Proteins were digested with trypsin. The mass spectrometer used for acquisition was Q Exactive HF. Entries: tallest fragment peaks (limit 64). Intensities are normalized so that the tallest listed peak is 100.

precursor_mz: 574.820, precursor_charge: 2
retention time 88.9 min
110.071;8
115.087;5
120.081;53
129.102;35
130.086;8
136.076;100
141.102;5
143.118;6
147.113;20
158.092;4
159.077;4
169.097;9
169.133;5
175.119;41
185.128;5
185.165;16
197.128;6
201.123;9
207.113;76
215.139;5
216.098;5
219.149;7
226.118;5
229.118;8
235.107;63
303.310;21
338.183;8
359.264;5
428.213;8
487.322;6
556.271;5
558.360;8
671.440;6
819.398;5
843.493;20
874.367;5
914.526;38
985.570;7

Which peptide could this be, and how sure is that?
1) YAAGDLAQLVK: 99%

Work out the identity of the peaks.
147.113: y1
359.264: y3
487.322: y4
558.360: y5
671.440: y6
843.493: y8
914.526: y9
985.570: y10
235.107: b2
129.102: y1-H2O
130.086: y1-NH3
207.113: a2
185.128: int. LA
201.123: int. DL-CO
229.118: int. DL
428.213: int. DLAQ
136.076: Y immonium

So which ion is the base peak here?
For m/z 136.076, the assignment is Y immonium: the immonium ion of tyrosine.

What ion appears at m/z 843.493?
m/z 843.493, ion y8, the last 8 residues (GDLAQLVK), charge 1+.

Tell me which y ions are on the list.
y1, y3, y4, y5, y6, y8, y9 and y10.

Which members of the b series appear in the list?
b2.